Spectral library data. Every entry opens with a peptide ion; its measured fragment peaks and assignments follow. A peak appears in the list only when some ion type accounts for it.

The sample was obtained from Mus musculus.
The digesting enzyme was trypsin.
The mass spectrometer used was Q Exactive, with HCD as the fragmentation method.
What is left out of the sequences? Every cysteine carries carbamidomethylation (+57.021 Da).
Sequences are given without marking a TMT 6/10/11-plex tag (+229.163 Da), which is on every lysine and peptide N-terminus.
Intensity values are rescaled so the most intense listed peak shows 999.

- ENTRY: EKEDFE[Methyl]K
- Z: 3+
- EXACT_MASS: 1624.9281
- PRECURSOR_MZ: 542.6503
102.056 (60) <E immonium>
120.081 (58) <F immonium>
230.171 (999) <tag ion>
331.219 (75) <a1>
359.213 (144) <b1>
376.276 (280) <y1>
423.260 (95) <b3++>
480.775 (722) <b4++>
519.335 (113) <y2>
554.309 (62) <b5++>
602.336 (27) <int(KED)>
634.368 (68) <y6++>
634.873 (75) <y6++ isotope>
666.403 (322) <y3>
781.428 (73) <y4>
910.469 (58) <y5>
960.540 (97) <b4>
Estimated confidence: 90%

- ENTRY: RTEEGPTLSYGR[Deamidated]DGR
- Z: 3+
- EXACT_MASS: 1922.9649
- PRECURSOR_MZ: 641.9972
112.087 (56) <R-NH3 immonium>
136.076 (182) <Y immonium>
158.093 (121) <y1-NH3>
175.119 (130) <y1>
215.114 (92) <y2-NH3>
230.171 (100) <tag ion>
232.141 (999) <y2>
308.685 (117) <b3++>
330.141 (65) <y3-NH3>
347.168 (143) <y3>
373.207 (117) <b4++>
401.717 (102) <b5++>
450.243 (100) <b6++>
491.762 (119) <b7-H2O++>
500.767 (182) <b7++>
544.248 (76) <y5-NH3>
548.304 (35) <b8-H2O++>
557.309 (78) <b8++>
561.276 (42) <y5>
591.820 (124) <b9-H2O++>
599.335 (67) <b3-NH3>
600.827 (83) <b9++>
636.321 (125) <prec-NH3+++>
707.310 (63) <y6-NH3>
710.870 (37) <b11++>
728.379 (77) <b4-NH3>
745.405 (38) <b4>
785.400 (118) <b5-NH3>
794.345 (101) <y7-NH3>
802.425 (53) <b5>
811.372 (34) <y7>
907.430 (36) <y8-NH3>
972.533 (43) <a7>
982.513 (52) <b7-H2O>
983.505 (62) <b7-NH3>
1000.531 (44) <b7>
Estimated confidence: 90%